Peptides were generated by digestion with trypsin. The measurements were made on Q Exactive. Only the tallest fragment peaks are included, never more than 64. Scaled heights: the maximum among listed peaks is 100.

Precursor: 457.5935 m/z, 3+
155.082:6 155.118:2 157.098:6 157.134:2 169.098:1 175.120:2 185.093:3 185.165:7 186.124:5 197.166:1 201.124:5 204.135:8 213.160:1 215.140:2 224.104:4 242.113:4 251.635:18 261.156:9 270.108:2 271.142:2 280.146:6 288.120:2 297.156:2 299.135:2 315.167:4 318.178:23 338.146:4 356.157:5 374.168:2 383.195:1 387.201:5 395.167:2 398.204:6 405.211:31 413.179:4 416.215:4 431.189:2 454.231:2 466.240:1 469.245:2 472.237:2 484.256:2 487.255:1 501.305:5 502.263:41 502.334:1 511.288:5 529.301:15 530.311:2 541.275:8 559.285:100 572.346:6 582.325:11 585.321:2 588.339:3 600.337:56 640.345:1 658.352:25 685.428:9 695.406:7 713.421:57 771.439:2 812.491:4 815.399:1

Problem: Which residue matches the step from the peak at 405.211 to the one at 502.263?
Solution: That is a gap of 97.052, so it matches proline (P) (residue mass 97.053).

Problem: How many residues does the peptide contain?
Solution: Number of residues: 15.

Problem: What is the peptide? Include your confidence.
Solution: KGETLALVGPSGGGK
Confidence: confident
Could also be: none found

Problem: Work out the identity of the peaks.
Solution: 204.135 y2 | 261.156 y3 | 318.178 y4 | 405.211 y5 | 502.263 y6 | 251.635 y6^2+ | 559.285 y7 | 280.146 y7^2+ | 658.352 y8 | 771.439 y9 | 186.124 b2 | 315.167 b3 | 416.215 b4 | 529.301 b5 | 600.337 b6 | 713.421 b7 | 812.491 b8 | 387.201 y5-H2O | 484.256 y6-H2O | 541.275 y7-H2O | 271.142 y7-H2O^2+ | 640.345 y8-H2O | 169.098 b2-NH3 | 297.156 b3-H2O | 398.204 b4-H2O | 511.288 b5-H2O | 582.325 b6-H2O | 695.406 b7-H2O | 501.305 a5 | 572.346 a6 | 685.428 a7 | 155.082 internal-GP | 157.098 internal-VG | 185.093 internal-PS | 185.165 internal-LV-CO | 213.160 internal-LV | 215.140 internal-TL | 224.104 internal-GPS-H2O | 242.113 internal-GPS | 270.108 internal-GET-H2O | 288.120 internal-GET | 299.135 internal-GPSG | 356.157 internal-PSGGG